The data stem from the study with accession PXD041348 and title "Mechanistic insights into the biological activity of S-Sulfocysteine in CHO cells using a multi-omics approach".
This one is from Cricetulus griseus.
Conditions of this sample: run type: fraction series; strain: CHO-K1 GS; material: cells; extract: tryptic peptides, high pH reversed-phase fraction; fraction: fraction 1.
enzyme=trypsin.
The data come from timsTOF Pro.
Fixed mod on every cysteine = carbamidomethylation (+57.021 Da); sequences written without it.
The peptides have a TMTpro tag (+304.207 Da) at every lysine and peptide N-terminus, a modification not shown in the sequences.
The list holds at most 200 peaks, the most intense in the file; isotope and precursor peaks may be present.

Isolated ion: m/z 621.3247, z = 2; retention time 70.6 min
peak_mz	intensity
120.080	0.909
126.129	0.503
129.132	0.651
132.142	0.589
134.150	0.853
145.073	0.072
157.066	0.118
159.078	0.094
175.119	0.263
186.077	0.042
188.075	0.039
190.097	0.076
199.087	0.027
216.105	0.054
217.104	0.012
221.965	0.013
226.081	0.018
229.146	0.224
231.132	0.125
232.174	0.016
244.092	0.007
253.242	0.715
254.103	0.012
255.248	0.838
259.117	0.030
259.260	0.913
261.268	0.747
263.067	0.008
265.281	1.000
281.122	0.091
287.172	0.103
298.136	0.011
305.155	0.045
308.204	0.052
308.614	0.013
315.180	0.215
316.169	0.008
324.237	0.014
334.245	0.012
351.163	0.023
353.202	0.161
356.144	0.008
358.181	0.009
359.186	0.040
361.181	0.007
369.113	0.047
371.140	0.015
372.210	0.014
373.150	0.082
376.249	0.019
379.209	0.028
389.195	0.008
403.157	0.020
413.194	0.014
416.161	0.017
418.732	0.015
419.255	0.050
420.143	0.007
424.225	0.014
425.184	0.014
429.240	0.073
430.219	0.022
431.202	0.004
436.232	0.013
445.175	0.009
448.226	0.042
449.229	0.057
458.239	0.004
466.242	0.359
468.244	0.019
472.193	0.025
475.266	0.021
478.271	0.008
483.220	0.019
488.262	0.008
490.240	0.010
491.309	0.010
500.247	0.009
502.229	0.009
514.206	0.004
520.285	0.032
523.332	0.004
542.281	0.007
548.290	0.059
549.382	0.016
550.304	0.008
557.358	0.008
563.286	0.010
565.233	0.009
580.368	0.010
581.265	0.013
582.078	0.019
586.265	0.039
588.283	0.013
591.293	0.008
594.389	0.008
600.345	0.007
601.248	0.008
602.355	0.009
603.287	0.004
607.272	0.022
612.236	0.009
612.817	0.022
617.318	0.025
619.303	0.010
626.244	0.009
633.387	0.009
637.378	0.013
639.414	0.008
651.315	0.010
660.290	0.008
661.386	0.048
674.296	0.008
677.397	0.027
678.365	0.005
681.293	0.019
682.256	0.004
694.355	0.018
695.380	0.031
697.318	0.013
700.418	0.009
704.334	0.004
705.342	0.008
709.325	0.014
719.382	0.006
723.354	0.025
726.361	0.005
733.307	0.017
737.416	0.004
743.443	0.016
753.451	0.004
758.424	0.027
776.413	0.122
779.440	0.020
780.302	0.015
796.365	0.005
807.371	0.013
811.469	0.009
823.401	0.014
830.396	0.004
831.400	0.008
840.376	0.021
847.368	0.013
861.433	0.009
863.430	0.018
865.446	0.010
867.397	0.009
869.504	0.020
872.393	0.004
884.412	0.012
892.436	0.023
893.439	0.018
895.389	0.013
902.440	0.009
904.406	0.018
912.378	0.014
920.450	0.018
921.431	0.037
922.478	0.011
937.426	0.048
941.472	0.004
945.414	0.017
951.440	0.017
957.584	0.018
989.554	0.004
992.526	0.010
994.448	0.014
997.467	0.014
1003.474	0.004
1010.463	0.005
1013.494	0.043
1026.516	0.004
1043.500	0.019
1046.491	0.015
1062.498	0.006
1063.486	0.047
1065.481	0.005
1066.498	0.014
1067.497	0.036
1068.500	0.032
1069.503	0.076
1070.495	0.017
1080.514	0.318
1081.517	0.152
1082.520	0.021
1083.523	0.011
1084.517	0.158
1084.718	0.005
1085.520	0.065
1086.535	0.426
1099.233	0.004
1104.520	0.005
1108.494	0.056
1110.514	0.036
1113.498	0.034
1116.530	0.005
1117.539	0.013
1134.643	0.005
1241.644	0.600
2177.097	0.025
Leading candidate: NELDSGFR (more likely than not, 75%)
Observed mass: 1240.635 Da
Annotation:
immonium F: 120.080
reporter ion: 126.129
reporter ion: 129.132
reporter ion: 132.142
reporter ion: 134.150
y1: 175.119
y2-NH3: 305.155
y3: 379.209
b1: 419.255
y4-H2O: 448.226
y4: 466.242
b2: 548.290
y5: 581.265
prec-NH3++: 612.817
a3: 633.387
b3: 661.386
y6: 694.355
b4: 776.413
y7: 823.401
b5: 863.430
b6-H2O: 902.440
b6: 920.450
prec: 1241.644